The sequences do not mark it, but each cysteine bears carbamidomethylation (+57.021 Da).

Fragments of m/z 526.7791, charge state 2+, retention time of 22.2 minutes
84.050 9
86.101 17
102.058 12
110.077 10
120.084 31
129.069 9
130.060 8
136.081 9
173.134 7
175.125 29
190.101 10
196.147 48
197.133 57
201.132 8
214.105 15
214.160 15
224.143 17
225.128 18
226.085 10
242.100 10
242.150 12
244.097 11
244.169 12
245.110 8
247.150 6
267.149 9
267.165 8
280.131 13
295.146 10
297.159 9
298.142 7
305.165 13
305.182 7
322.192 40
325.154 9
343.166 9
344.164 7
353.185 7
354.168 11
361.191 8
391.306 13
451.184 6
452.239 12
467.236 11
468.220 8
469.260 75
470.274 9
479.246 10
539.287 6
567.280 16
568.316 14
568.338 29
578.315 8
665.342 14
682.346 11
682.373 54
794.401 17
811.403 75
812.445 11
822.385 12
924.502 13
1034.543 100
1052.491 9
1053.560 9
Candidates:
- QLENVFFR (confidence 0.99)
Theoretical neutral mass: 1051.5451 Da
Mass error: -1.4 ppm
Share of listed intensity explained: 45%
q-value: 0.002
Order not shown by the fragments: F7-R8
Fragment assignments:
immonium F: 120.084
a2: 214.160
b2-H2O: 224.143
b2-NH3: 225.128
b2: 242.150
y2-NH3: 305.165
y2: 322.192
int ENV-H2O: 325.154
int ENV: 343.166
b3-H2O: 353.185
b3-NH3: 354.168
int NVF: 361.191
y3-NH3: 452.239
b4-H2O: 467.236
b4-NH3: 468.220
y3: 469.260
b5-NH3: 567.280
y4: 568.316
y5-NH3: 665.342
y5: 682.373
y6-NH3: 794.401
y6: 811.403
y7: 924.502

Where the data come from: Sample organism: Schistosoma haematobium. Sample conditions: run type: fraction series; strain: Egyptian strain; extract: OFFGEL fraction, trypsin digest; fraction: 9. Protein cleavage by trypsin. Measurements were performed with TripleTOF 5600 as the instrument.